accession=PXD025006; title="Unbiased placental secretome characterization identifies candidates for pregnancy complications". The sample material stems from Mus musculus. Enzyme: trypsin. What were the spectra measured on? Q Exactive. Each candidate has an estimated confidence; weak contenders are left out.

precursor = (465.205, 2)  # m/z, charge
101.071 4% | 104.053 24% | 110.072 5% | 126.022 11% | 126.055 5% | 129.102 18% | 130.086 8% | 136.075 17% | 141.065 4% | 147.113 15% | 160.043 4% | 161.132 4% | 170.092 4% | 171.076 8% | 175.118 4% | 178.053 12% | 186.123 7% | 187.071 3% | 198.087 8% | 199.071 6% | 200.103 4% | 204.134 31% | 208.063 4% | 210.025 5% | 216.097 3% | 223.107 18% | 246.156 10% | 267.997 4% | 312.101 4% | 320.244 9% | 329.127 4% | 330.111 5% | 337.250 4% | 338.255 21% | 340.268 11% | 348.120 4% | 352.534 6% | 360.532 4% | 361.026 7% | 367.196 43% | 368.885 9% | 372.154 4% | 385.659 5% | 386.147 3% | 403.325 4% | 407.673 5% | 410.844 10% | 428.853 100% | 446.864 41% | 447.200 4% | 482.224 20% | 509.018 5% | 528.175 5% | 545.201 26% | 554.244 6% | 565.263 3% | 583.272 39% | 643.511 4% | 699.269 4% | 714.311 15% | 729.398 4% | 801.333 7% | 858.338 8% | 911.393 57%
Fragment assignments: 101.071 [a1]; 104.053 [Imm-M]; 129.102 [y1-H2O]; 130.086 [y1-NH3]; 136.075 [Imm-Y]; 147.113 [y1]; 186.123 [y2-H2O]; 198.087 [b2-H2O]; 199.071 [b2-NH3]; 204.134 [y2]; 216.097 [b2]; 329.127 [b3-H2O]; 330.111 [b3-NH3]; 348.120 [int(MTD)]; 367.196 [y3]; 482.224 [y4]; 545.201 [b5-H2O]; 565.263 [y5-H2O]; 583.272 [y5]; 714.311 [y6]
Proposed peptide: QSMTDYGK
Chance of being right: 0.99
Other possibilities: none close
Mods: none
Calculated monoisotopic mass: 928.3960 Da
Protein's organism: Mus musculus
Observed mass: 928.395 Da